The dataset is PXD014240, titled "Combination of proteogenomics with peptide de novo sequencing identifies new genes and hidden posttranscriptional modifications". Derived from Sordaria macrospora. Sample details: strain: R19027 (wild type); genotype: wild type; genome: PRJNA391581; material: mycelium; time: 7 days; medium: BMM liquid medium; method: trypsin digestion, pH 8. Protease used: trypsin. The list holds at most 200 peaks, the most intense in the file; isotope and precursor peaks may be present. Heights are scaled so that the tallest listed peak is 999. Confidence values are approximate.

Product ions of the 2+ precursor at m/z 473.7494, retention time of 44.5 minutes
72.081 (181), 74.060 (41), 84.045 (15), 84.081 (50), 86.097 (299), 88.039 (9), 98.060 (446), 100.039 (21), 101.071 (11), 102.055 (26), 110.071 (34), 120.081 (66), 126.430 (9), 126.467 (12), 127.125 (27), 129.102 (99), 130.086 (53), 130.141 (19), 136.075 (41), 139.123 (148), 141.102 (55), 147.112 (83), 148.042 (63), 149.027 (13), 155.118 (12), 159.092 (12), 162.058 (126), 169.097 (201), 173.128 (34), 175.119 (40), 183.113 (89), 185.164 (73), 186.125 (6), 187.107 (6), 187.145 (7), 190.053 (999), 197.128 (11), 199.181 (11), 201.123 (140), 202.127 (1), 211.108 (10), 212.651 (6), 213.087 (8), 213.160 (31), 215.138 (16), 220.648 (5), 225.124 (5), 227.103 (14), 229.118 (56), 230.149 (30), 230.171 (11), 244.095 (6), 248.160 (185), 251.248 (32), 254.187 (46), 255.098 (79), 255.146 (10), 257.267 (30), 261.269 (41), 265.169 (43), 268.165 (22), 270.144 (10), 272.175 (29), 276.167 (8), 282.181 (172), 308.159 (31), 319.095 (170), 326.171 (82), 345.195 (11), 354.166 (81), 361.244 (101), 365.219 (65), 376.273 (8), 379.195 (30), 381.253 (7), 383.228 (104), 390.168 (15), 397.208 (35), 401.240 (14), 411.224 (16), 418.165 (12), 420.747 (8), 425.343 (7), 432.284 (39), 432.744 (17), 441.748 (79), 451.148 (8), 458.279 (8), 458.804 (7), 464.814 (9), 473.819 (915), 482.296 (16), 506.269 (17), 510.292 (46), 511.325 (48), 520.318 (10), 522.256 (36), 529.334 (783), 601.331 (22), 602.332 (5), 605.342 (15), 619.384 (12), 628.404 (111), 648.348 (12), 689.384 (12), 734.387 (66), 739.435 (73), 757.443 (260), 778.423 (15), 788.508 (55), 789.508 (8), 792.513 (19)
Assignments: 190.053 -> b1 | 529.334 -> y5 | 86.097 -> Imm-L/I | 757.443 -> y7 | 169.097 -> int PA | 248.160 -> y2 | 72.081 -> Imm-V | 282.181 -> int PAI | 319.095 -> b2 | 201.123 -> int EV-CO | 162.058 -> a1 | 628.404 -> y6 | 383.228 -> int PAIT | 361.244 -> y3 | 129.102 -> y1-H2O | 147.112 -> y1 | 326.171 -> int EVP | 354.166 -> b3-CH4SO | 441.748 -> precursor-CH4SO++ | 255.098 -> b2-CH4SO | 739.435 -> y7-H2O | 229.118 -> int EV | 141.102 -> int PA-CO | 130.086 -> y1-NH3 | 84.081 -> Imm-K-NH3 | 511.325 -> y5-H2O | 265.169 -> y5++ | 74.060 -> Imm-T | 432.284 -> y4 | 522.256 -> b5-CH4SO | 397.208 -> int EVPA | 308.159 -> int EVP-H2O | 230.149 -> y2-H2O | 102.055 -> Imm-E | 268.165 -> int VPA | 215.138 -> int IT | 84.045 -> Imm-E-H2O | 390.168 -> a3 | 418.165 -> b3 | 197.128 -> int VP | 211.108 -> int EV-H2O | 187.145 -> int IT-CO | 202.127 -> int EV-CO M+1
Leading candidate: (ac)-M(ox)EVPAITK
Chance of being right: 0.99
Mods: acetylation on the N-terminus and oxidation on M1 | Elemental formula: C41H71N9O14S | Calculated mass: 945.4841 Da | Precursor error: +0.1 ppm | Bonds covered: 7 of 7 | Source protein: Uncharacterized protein (SMACR_07396, A0A8S8ZGW1) | Protein positions: 1-8 | Organism: Sordaria macrospora